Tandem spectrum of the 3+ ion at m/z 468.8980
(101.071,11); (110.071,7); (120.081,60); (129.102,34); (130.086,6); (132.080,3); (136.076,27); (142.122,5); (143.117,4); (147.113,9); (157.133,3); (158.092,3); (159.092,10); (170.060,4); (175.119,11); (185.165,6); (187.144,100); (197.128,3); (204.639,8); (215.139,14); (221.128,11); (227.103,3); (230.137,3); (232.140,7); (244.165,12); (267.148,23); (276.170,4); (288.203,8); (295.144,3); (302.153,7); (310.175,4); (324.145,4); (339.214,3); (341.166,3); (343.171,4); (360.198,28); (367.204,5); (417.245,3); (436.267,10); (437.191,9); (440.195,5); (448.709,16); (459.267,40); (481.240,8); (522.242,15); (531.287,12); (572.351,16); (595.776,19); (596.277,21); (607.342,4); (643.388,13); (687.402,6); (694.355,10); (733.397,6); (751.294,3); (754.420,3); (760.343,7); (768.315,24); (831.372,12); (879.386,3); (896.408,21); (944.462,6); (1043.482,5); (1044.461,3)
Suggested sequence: TIFFKD(+57.02)DGNYK 70%; alternatively TIFFKDD(+57.02)GNYK 5%
Localization is not certain.
Peak assignments (best match): Imm-F at 120.081; y1-H2O at 129.102; y1-NH3 at 130.086; Imm-Y at 136.076; y1 at 147.113; a2 at 187.144; b2-H2O at 197.128; b2 at 215.139; internal-FF-CO at 267.148; internal-FK at 276.170; internal-FF at 295.144; y2 at 310.175; y7-NH3++ at 440.195; y7++ at 448.709; y4 at 481.240; y8++ at 522.242; y9++ at 595.776; y9++ isotope at 596.277; y6-NH3 at 751.294; y6 at 768.315; y7-NH3 at 879.386; y7 at 896.408; y8 at 1043.482

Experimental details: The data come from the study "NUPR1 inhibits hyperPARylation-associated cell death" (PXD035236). Organism of origin: Homo sapiens. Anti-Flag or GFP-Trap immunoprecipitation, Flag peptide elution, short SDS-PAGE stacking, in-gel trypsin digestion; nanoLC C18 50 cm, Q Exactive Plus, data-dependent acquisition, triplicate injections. Sample conditions: strain: MiaPaCa-2; material: cell lysate immunoprecipitate; genotype: GFP-NUPR1 overexpression; treatment: control (complete DMEM); time: 24 h; extract: anti-GFP immunoprecipitation (GFP-Trap). Digest: trypsin. Fragment spectra were generated by HCD and measured on Q Exactive Plus.